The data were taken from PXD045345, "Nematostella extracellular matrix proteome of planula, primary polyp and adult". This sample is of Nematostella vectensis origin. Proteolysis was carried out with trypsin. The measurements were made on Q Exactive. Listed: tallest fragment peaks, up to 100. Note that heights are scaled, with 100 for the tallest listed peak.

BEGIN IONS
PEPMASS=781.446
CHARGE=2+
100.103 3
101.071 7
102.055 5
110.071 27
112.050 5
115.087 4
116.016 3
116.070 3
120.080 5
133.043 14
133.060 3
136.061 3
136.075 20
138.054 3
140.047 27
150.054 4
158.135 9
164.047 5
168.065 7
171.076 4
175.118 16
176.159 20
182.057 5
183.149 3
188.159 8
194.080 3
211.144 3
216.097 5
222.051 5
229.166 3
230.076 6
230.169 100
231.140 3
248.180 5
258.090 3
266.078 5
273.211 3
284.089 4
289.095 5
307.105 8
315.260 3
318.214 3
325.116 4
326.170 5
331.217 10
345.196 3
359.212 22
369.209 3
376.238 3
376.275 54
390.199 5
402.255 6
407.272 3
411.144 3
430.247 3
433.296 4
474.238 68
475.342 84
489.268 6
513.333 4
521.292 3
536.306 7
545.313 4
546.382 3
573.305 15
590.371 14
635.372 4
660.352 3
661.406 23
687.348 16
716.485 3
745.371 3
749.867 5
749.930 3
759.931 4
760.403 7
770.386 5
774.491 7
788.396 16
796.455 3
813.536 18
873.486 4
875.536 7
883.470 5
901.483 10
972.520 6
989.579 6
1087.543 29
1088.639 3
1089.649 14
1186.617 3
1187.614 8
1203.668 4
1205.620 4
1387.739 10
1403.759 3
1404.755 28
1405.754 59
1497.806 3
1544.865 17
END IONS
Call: [+229.1629]-EDVNTIADVK[+229.1629]
Reliability: 99%
Competing matches: none
PTMs: a TMT 6/10/11-plex tag on the N-terminus and a TMT 6/10/11-plex tag on K10
Molecular formula: C62[13C]8H118N14[15N]2O23
Theoretical neutral mass: 1560.8765 Da
Share of listed intensity explained: 50%
Bond coverage: 9 of 9
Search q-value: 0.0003
Taxon: Nematostella vectensis
Identified fragments:
m/z 102.055: Imm-E
m/z 230.169: tag ion
m/z 331.217: a1
m/z 359.212: b1
m/z 376.275: y1
m/z 474.238: b2
m/z 475.342: y2
m/z 545.313: a3
m/z 573.305: b3
m/z 590.371: y3
m/z 661.406: y4
m/z 687.348: b4
m/z 760.403: a5
m/z 770.386: b5-H2O
m/z 774.491: y5
m/z 788.396: b5
m/z 873.486: a6
m/z 875.536: y6
m/z 883.470: b6-H2O
m/z 901.483: b6
m/z 972.520: b7
m/z 989.579: y7
m/z 1087.543: b8
m/z 1088.639: y8
m/z 1186.617: b9
m/z 1203.668: y9